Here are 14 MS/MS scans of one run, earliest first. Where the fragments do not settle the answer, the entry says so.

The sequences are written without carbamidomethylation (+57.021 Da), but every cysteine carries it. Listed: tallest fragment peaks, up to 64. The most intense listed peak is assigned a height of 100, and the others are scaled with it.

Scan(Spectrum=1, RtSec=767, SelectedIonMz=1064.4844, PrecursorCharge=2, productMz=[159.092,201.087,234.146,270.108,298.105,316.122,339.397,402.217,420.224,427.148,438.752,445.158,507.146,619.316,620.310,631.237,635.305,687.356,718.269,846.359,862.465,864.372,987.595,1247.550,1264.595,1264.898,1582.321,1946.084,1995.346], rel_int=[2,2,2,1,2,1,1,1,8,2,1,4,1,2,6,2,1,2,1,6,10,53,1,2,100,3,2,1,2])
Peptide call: unidentified
Observed mass: 2126.954 Da

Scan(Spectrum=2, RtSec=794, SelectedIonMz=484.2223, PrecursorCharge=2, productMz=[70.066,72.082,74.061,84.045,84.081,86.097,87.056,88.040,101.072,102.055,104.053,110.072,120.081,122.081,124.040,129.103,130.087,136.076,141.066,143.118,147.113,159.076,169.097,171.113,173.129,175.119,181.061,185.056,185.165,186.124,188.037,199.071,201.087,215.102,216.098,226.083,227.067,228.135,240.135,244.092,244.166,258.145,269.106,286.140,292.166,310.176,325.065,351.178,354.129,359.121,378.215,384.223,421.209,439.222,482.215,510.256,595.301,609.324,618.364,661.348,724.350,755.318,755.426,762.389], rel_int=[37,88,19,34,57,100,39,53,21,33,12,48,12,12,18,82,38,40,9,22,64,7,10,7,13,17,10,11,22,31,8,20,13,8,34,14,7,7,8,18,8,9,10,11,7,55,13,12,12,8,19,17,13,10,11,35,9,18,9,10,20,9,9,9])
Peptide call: NEDVAEYK
How sure: high
Other possibilities: -
Mods: none
Molecular formula: C41H62N10O17
Monoisotopic mass: 966.4294 Da
Mass error: +0.6 ppm
Backbone bonds with an ion: 6 of 7
Observed mass: 966.430 Da
Explained peaks: immonium V = 72.082 | immonium E-H2O = 84.045 | immonium K-NH3 = 84.081 | a1 = 87.056 | immonium D = 88.040 | immonium E = 102.055 | y1-H2O = 129.103 | y1-NH3 = 130.087 | immonium Y = 136.076 | y1 = 147.113 | a2 = 216.098 | b2-H2O = 226.083 | b2-NH3 = 227.067 | b2 = 244.092 | internal DVA = 286.140 | y2-H2O = 292.166 | y2 = 310.176 | b3 = 359.121 | y3-H2O = 421.209 | y3 = 439.222 | y4 = 510.256 | y5 = 609.324 | y6 = 724.350

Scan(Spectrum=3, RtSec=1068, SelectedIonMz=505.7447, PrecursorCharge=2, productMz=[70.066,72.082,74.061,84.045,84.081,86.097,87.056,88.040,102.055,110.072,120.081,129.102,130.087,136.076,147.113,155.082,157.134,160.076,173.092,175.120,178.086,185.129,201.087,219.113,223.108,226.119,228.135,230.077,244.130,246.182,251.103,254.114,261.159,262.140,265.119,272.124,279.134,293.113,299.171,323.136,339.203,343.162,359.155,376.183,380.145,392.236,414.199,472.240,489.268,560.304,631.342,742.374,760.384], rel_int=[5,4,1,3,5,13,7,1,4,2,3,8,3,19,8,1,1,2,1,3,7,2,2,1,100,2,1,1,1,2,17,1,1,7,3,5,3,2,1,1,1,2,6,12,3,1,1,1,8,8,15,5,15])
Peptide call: SYEAALNDK
How sure: high
Other possibilities: -
Mods: none
Molecular formula: C43H67N11O17
Monoisotopic mass: 1009.4716 Da
Mass error: +3.2 ppm
Backbone bonds with an ion: 7 of 8
Observed mass: 1009.475 Da
Explained peaks: immonium E-H2O = 84.045 | immonium K-NH3 = 84.081 | immonium L/I = 86.097 | immonium N = 87.056 | immonium D = 88.040 | immonium E = 102.055 | y1-H2O = 129.102 | y1-NH3 = 130.087 | immonium Y = 136.076 | y1 = 147.113 | internal AL-CO = 157.134 | internal EA-CO = 173.092 | internal AL = 185.129 | internal EA = 201.087 | a2 = 223.108 | internal LN = 228.135 | internal ND = 230.077 | y2-H2O = 244.130 | b2 = 251.103 | internal EAA-H2O = 254.114 | y2 = 262.140 | internal YE-CO = 265.119 | internal EAA = 272.124 | internal YE = 293.113 | internal ALN = 299.171 | internal LND = 343.162 | y3-NH3 = 359.155 | y3 = 376.183 | b3 = 380.145 | internal ALND = 414.199 | y4-NH3 = 472.240 | y4 = 489.268 | y5 = 560.304 | y6 = 631.342 | y7-H2O = 742.374 | y7 = 760.384

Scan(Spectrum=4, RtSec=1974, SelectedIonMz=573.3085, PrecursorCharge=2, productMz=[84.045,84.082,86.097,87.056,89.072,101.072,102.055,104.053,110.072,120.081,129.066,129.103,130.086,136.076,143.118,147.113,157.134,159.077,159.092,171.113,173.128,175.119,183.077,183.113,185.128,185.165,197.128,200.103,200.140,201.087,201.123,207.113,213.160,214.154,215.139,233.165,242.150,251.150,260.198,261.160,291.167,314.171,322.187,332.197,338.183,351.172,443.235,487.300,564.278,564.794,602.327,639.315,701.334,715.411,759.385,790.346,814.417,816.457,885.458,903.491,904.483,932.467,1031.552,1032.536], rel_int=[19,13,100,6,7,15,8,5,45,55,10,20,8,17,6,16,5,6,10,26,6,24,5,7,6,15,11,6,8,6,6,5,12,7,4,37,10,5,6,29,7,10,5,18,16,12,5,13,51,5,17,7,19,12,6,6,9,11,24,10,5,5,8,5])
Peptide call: FLALHPEYR
How sure: high
Other possibilities: -
Mods: none
Molecular formula: C55H80N14O13
Monoisotopic mass: 1144.6029 Da
Mass error: -0.4 ppm
Backbone bonds with an ion: 6 of 8
Observed mass: 1144.602 Da
Explained peaks: immonium E-H2O = 84.045 | immonium L/I = 86.097 | immonium E = 102.055 | immonium H = 110.072 | immonium F = 120.081 | immonium Y = 136.076 | internal LA-CO = 157.134 | y1 = 175.119 | internal LA = 185.128 | a2 = 233.165 | internal LH = 251.150 | b2 = 261.160 | internal ALH = 322.187 | b3 = 332.197 | y2 = 338.183 | y5²⁺ = 351.172 | y7²⁺ = 443.235 | y4 = 564.278 | prec-NH3²⁺ = 564.794 | y5 = 701.334 | y6 = 814.417 | y7 = 885.458

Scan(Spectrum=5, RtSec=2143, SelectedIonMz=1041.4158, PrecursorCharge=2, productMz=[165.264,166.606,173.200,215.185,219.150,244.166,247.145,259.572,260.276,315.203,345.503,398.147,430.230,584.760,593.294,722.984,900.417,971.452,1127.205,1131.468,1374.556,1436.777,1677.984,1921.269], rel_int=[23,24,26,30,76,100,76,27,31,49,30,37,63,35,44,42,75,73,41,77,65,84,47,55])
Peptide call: FVGEDCDQCASGYYDAPK
How sure: high
Other possibilities: -
Mods: only the fixed ones
Molecular formula: C88H124N22O33S2
Monoisotopic mass: 2080.8143 Da
Mass error: +1.3 ppm
Backbone bonds with an ion: 9 of 17
Observed mass: 2080.817 Da
Explained peaks: a2 = 219.150 | y2 = 244.166 | b2 = 247.145 | y3 = 315.203 | y4 = 430.230 | y5 = 593.294 | y8 = 900.417 | y9 = 971.452 | y10 = 1131.468 | y12 = 1374.556

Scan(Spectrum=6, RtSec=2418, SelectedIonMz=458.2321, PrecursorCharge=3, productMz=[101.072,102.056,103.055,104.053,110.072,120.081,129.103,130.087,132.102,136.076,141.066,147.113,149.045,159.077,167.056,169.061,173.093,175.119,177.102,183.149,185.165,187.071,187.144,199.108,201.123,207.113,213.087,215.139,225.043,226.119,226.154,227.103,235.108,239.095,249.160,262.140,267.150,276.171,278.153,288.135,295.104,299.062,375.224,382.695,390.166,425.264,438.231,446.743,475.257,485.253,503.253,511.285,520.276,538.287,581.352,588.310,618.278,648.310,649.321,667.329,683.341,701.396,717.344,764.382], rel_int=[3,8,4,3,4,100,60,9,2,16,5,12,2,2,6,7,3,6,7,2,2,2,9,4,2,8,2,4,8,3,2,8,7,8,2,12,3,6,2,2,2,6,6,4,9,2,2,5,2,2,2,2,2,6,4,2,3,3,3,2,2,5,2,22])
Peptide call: EGFFKPEYIDK
How sure: high
Other possibilities: -
Mods: none
Molecular formula: C66H93N13O19
Monoisotopic mass: 1371.6711 Da
Mass error: +2.5 ppm
Backbone bonds with an ion: 9 of 10
Observed mass: 1371.674 Da
Explained peaks: a1 = 102.056 | immonium F = 120.081 | y1-H2O = 129.103 | y1-NH3 = 130.087 | immonium Y = 136.076 | y1 = 147.113 | a2 = 159.077 | b2-H2O = 169.061 | b2 = 187.071 | internal PE-CO = 199.108 | internal KP = 226.154 | internal PE = 227.103 | y2 = 262.140 | internal FK = 276.171 | y3 = 375.224 | y6²⁺ = 382.695 | internal PEY = 390.166 | y7-NH3²⁺ = 438.231 | y7²⁺ = 446.743 | internal PEYI = 503.253 | y8²⁺ = 520.276 | y4 = 538.287 | internal PEYID = 618.278 | y5-H2O = 649.321 | y5 = 667.329 | y6 = 764.382

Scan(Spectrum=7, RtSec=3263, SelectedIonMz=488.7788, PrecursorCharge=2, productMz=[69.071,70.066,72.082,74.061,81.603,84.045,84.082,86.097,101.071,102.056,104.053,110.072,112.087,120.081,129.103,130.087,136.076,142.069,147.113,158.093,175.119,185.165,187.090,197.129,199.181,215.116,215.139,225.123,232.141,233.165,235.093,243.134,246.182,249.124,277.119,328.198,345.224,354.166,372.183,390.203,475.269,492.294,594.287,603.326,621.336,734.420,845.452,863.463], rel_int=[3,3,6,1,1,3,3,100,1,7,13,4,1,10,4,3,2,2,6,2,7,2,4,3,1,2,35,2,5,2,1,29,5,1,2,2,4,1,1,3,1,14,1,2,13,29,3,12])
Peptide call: IELEFLGR
How sure: high
Other possibilities: -
Mods: none
Molecular formula: C45H73N11O13
Monoisotopic mass: 975.5389 Da
Mass error: +4.2 ppm
Backbone bonds with an ion: 7 of 7
Observed mass: 975.543 Da
Explained peaks: immonium E-H2O = 84.045 | immonium L/I = 86.097 | immonium E = 102.056 | immonium R-NH3 = 112.087 | immonium F = 120.081 | y1-NH3 = 158.093 | y1 = 175.119 | y2-NH3 = 215.116 | a2 = 215.139 | b2-H2O = 225.123 | y2 = 232.141 | b2 = 243.134 | internal EF-CO = 249.124 | internal EF = 277.119 | y3-NH3 = 328.198 | y3 = 345.224 | internal LEF = 390.203 | y4-NH3 = 475.269 | y4 = 492.294 | y5-H2O = 603.326 | y5 = 621.336 | y6 = 734.420 | y7-H2O = 845.452 | y7 = 863.463

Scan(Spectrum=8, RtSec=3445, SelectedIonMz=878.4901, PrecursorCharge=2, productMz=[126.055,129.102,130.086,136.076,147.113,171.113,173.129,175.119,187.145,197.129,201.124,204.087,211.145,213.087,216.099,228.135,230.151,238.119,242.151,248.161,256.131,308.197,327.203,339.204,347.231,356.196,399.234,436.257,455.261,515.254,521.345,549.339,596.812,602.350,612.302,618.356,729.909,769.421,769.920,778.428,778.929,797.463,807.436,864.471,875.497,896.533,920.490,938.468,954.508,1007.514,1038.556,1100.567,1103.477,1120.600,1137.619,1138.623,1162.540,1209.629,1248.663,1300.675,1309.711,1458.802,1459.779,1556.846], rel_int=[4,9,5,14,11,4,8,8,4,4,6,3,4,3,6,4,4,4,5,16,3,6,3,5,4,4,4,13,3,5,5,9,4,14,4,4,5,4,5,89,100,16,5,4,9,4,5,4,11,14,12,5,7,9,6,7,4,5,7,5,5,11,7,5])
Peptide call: SLPPLQISGNFPSAVTK
How sure: high
Other possibilities: -
Mods: none
Molecular formula: C80H130N20O24
Monoisotopic mass: 1754.9567 Da
Mass error: +5.1 ppm
Backbone bonds with an ion: 10 of 16
Observed mass: 1754.966 Da
Explained peaks: y1-H2O = 129.102 | y1-NH3 = 130.086 | y1 = 147.113 | a2 = 173.129 | b2 = 201.124 | y2-H2O = 230.151 | internal PSA-H2O = 238.119 | y2 = 248.161 | internal PSA = 256.131 | internal LPP = 308.197 | internal PLQ = 339.204 | y3 = 347.231 | internal PPLQ = 436.257 | internal PPLQI = 549.339 | y6 = 602.350 | b6-H2O = 618.356 | y14²⁺ = 729.909 | y15-H2O²⁺ = 769.421 | y15-NH3²⁺ = 769.920 | y15²⁺ = 778.428 | y15²⁺ isotope = 778.929 | b9-H2O = 875.497 | y9 = 920.490 | y10 = 1007.514 | y11 = 1120.600 | y12 = 1248.663 | y14 = 1458.802

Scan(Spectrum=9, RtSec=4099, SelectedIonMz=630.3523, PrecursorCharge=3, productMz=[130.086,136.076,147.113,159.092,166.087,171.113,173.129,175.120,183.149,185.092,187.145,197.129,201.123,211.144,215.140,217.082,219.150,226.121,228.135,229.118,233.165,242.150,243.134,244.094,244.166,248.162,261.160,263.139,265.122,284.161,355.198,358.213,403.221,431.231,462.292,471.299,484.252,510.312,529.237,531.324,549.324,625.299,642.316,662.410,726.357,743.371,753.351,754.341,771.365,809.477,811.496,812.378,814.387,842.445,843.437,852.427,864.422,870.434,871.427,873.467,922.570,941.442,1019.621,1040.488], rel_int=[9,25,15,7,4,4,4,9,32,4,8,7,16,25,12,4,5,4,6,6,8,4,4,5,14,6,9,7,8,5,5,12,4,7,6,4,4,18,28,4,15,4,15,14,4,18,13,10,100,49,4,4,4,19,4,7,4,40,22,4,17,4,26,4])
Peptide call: QREDIEVPLFISTLTK
How sure: high
Other possibilities: -
Mods: none
Molecular formula: C85H141N21O27
Monoisotopic mass: 1888.0306 Da
Mass error: +2.4 ppm
Backbone bonds with an ion: 11 of 15
Observed mass: 1888.035 Da
Explained peaks: y1-NH3 = 130.086 | y1 = 147.113 | internal IS-CO = 173.129 | internal PL-CO = 183.149 | internal TL-CO = 187.145 | internal VP = 197.129 | internal IS = 201.123 | internal PL = 211.144 | internal TL = 215.140 | internal DI = 229.118 | internal LF-CO = 233.165 | internal IE = 243.134 | y2 = 248.162 | internal LF = 261.160 | b4²⁺ = 265.122 | internal PLF = 358.213 | internal STLT = 403.221 | y4 = 462.292 | internal PLFI = 471.299 | b8²⁺ = 484.252 | y9²⁺ = 510.312 | b4 = 529.237 | y5 = 549.324 | b5-NH3 = 625.299 | b5 = 642.316 | y6 = 662.410 | a6 = 743.371 | b6-H2O = 753.351 | b6-NH3 = 754.341 | b6 = 771.365 | y7 = 809.477 | b7-H2O = 852.427 | b7 = 870.434 | y8 = 922.570 | y9 = 1019.621

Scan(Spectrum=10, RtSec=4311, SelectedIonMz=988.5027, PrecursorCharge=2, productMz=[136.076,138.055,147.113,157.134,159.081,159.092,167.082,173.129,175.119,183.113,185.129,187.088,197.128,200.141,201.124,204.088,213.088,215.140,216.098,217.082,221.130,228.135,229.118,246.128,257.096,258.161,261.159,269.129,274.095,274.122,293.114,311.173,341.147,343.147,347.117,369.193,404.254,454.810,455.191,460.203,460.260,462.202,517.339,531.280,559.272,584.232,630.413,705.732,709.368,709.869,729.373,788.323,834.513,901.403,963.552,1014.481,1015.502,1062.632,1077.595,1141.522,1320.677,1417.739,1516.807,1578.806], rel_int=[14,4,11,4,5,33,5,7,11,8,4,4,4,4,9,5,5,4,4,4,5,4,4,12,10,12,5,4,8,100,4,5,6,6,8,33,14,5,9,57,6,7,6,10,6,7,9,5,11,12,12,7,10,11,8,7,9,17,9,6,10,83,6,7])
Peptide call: LCWVPDQNEGFLIGSIK
How sure: high
Other possibilities: -
Mods: only the fixed ones
Molecular formula: C90H138N22O26S
Monoisotopic mass: 1974.9873 Da
Mass error: +1.8 ppm
Backbone bonds with an ion: 11 of 16
Observed mass: 1974.991 Da
Explained peaks: y1 = 147.113 | immonium W = 159.092 | internal SI-CO = 173.129 | internal SI-H2O = 183.113 | internal VP = 197.128 | internal SI = 201.124 | internal PD = 213.088 | a2 = 246.128 | internal FL = 261.159 | b2 = 274.122 | internal PDQ = 341.147 | internal CW = 347.117 | y4 = 404.254 | internal PDQN = 455.191 | b3 = 460.203 | y5 = 517.339 | a4 = 531.280 | b4 = 559.272 | internal PDQNE = 584.232 | y6 = 630.413 | y13²⁺ = 709.368 | y13²⁺ isotope = 709.869 | y8 = 834.513 | y9 = 963.552 | y10 = 1077.595 | y12 = 1320.677 | y13 = 1417.739 | y14 = 1516.807

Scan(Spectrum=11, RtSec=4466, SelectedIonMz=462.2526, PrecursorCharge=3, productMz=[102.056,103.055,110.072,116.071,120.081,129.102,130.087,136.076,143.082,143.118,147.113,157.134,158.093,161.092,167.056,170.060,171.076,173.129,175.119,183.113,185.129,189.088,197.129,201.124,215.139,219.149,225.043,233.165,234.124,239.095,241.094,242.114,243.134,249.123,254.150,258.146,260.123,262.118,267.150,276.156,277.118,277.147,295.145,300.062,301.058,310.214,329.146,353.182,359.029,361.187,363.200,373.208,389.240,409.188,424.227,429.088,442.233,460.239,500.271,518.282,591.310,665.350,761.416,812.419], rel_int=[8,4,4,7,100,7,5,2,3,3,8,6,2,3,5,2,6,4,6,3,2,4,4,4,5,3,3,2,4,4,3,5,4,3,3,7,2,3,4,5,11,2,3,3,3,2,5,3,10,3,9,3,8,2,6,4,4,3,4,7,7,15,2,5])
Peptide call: STAISLFFELEK
How sure: high
Other possibilities: -
Mods: none
Molecular formula: C65H101N13O20
Monoisotopic mass: 1383.7286 Da
Mass error: +5.3 ppm
Backbone bonds with an ion: 10 of 11
Observed mass: 1383.736 Da
Explained peaks: immonium E = 102.056 | immonium F = 120.081 | y1-H2O = 129.102 | y1-NH3 = 130.087 | y1 = 147.113 | internal AI-CO = 157.134 | a2 = 161.092 | b2-H2O = 171.076 | internal IS-CO = 173.129 | internal IS-H2O = 183.113 | internal AI = 185.129 | b2 = 189.088 | internal IS = 201.124 | internal EL-CO = 215.139 | b3-H2O = 242.114 | internal EL = 243.134 | internal FE-CO = 249.123 | y2-H2O = 258.146 | b3 = 260.123 | internal FF-CO = 267.150 | y2 = 276.156 | internal FE = 277.118 | internal FF = 295.145 | b4 = 373.208 | y3 = 389.240 | b5-H2O = 442.233 | b5 = 460.239 | y4-H2O = 500.271 | y4 = 518.282 | y5 = 665.350 | y6 = 812.419

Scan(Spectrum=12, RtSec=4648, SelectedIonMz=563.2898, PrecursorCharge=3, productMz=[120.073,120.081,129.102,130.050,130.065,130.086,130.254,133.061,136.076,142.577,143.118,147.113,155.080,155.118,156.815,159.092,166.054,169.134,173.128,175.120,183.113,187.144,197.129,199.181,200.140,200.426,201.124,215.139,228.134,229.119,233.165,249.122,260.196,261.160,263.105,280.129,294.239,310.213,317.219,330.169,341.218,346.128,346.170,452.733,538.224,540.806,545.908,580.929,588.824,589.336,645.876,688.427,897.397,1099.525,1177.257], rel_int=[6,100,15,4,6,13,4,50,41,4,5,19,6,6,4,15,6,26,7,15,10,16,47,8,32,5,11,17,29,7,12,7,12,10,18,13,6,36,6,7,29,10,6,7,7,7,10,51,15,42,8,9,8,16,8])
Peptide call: NLLASEEDNLPVLFN
How sure: fairly high
Other possibilities: -
Mods: none
Molecular formula: C75H118N18O26
Monoisotopic mass: 1686.8465 Da
Mass error: +0.7 ppm
Backbone bonds with an ion: 5 of 14
Observed mass: 1686.848 Da
Explained peaks: immonium F = 120.081 | y1 = 133.061 | a2 = 200.140 | b2 = 228.134 | y2-NH3 = 263.105 | y2 = 280.129 | internal LPV = 310.213 | b3 = 341.218 | y5 = 589.336 | b10 = 1099.525

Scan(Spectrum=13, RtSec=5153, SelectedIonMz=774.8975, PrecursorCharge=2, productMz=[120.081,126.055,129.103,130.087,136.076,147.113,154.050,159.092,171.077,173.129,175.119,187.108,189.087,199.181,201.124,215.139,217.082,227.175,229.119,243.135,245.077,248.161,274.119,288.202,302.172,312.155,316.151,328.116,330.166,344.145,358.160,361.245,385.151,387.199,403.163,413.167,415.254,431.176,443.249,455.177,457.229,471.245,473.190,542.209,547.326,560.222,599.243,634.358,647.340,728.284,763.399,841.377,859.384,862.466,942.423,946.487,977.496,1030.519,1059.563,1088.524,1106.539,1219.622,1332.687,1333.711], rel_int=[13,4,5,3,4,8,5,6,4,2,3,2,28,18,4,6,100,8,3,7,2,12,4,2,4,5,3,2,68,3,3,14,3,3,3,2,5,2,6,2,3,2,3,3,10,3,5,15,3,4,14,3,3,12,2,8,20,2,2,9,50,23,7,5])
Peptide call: SELIEDVESWLTK
How sure: high
Other possibilities: -
Mods: none
Molecular formula: C69H109N15O25
Monoisotopic mass: 1547.7719 Da
Mass error: +5.5 ppm
Backbone bonds with an ion: 11 of 12
Observed mass: 1547.780 Da
Explained peaks: y1-H2O = 129.103 | y1-NH3 = 130.087 | y1 = 147.113 | immonium W = 159.092 | a2 = 189.087 | internal LI-CO = 199.181 | internal VE-CO = 201.124 | internal LT = 215.139 | b2 = 217.082 | internal LI = 227.175 | internal VE = 229.119 | internal EL = 243.135 | internal ED = 245.077 | y2 = 248.161 | internal SW = 274.119 | a3 = 302.172 | b3-H2O = 312.155 | internal VES = 316.151 | b3 = 330.166 | internal EDV = 344.145 | internal IED = 358.160 | y3 = 361.245 | internal ESW-H2O = 385.151 | internal ESW = 403.163 | a4 = 415.254 | internal DVES = 431.176 | b4 = 443.249 | internal IEDV = 457.229 | internal LIED = 471.245 | internal EDVE = 473.190 | y4 = 547.326 | y5 = 634.358 | y6 = 763.399 | y7 = 862.466 | y8 = 977.496 | y9-H2O = 1088.524 | y9 = 1106.539 | y10 = 1219.622
Apparently also in the isolation window: IPTVFSAEGQFSLGLEETELR (3+), giving y1 = 175.119 | y2 = 288.202 | y5 = 647.340 | y8 = 946.487 | b10 = 1030.519 | y9 = 1059.563

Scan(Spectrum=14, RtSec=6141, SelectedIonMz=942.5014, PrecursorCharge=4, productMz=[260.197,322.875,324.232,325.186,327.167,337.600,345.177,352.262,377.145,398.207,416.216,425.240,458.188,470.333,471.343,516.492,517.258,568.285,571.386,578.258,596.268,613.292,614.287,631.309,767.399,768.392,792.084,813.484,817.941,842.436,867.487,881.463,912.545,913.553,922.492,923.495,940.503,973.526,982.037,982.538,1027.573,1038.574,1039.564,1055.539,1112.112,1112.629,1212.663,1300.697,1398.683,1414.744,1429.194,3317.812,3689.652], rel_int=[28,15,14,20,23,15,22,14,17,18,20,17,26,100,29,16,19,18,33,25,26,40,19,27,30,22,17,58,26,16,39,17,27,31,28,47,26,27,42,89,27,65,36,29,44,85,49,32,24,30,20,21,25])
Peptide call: SGVTATNPLVDINDFFITQVATHLNADVNQTPILK
How sure: high
Other possibilities: -
Mods: none
Molecular formula: C168H268N44O54
Monoisotopic mass: 3765.9578 Da
Mass error: +5.0 ppm
Backbone bonds with an ion: 18 of 34
Observed mass: 3765.976 Da
Explained peaks: y2 = 260.197 | internal NPL = 325.186 | b4-H2O = 327.167 | b4 = 345.177 | internal NDF = 377.145 | b5-H2O = 398.207 | b5 = 416.216 | internal PLVD = 425.240 | internal DIND = 458.188 | y4 = 470.333 | b6 = 517.258 | y5 = 571.386 | b7-H2O = 613.292 | b7-NH3 = 614.287 | b7 = 631.309 | y7 = 813.484 | y15²⁺ = 817.941 | y16²⁺ = 867.487 | y8 = 912.545 | y8 isotope = 913.553 | b10-H2O = 922.492 | b10-NH3 = 923.495 | b10 = 940.503 | y18-NH3²⁺ = 973.526 | y18²⁺ = 982.037 | y18²⁺ isotope = 982.538 | y9 = 1027.573 | y19²⁺ = 1038.574 | b11 = 1055.539 | y20²⁺ = 1112.112 | y11 = 1212.663

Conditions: The peptides result from digestion with trypsin. Fragmentation mode: HCD.